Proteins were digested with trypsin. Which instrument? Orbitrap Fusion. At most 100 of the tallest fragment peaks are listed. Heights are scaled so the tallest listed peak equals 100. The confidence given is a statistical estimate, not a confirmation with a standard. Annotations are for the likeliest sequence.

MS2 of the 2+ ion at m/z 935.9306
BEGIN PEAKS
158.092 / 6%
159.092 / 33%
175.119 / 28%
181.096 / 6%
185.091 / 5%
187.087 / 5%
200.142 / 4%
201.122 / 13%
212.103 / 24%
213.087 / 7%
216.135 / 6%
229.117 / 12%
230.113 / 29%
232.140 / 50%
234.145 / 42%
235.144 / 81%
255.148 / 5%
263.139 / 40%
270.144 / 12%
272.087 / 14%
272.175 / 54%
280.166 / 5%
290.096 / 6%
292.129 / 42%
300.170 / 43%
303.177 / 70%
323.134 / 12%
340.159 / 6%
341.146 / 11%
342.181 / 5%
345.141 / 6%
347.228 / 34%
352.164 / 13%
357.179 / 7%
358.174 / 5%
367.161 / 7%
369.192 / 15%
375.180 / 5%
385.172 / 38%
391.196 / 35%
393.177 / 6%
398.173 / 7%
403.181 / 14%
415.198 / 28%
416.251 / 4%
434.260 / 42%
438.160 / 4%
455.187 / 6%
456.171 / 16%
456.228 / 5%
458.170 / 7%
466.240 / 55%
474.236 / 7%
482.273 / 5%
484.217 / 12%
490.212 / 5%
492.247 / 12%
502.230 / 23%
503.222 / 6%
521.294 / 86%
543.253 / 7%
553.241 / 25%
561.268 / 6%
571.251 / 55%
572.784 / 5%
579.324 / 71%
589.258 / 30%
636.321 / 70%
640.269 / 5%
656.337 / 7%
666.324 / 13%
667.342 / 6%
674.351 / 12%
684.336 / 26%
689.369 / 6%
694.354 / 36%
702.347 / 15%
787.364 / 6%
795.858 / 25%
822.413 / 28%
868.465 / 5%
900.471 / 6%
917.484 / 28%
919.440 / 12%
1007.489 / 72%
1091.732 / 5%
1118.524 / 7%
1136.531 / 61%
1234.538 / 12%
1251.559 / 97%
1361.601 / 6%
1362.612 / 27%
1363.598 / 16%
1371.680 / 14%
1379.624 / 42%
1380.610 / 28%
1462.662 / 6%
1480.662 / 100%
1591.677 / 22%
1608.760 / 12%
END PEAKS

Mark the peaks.
y1 +R 175.119
y2 +G 232.140
y3 +A 303.177
y4 +Y 466.240
y5 +L 579.324
y6 +D 694.354
y7 +Q 822.413
y9 +AN 1007.489
y10 +E 1136.531
y11 +D 1251.559
y12 +Q 1379.624
y13 +T 1480.662
b2 +VY 263.139
b3 +Q 391.196
b4 +T 492.247
y1-17 158.092
y10-18 1118.524
y11-17 1234.538
y12-18 1361.601
y13-18 1462.662
y14-18(2+) 795.858
b4-18 474.236
a2 235.144
int(DL-28) 201.122
int(QT-18) 212.103
int(DL) 229.117
int(QT) 230.113
int(YQ) 292.129
int(QTQ-18) 340.159
int(TQD) 345.141
int(QDL) 357.179
int(QTQ) 358.174
int(YQT) 393.177

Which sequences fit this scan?
VYQTQDEANQDLYAGR (confidence 0.99)

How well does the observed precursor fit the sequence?
Calc. m/z 935.9319, error -1.4 ppm.

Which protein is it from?
Polar amino acid uptake family ABC transporter, periplasmic substrate-binding protein (SPOA0069, Q5LLF8, Ruegeria pomeroyi), residues 158 to 173.

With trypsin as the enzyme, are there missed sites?
It has none.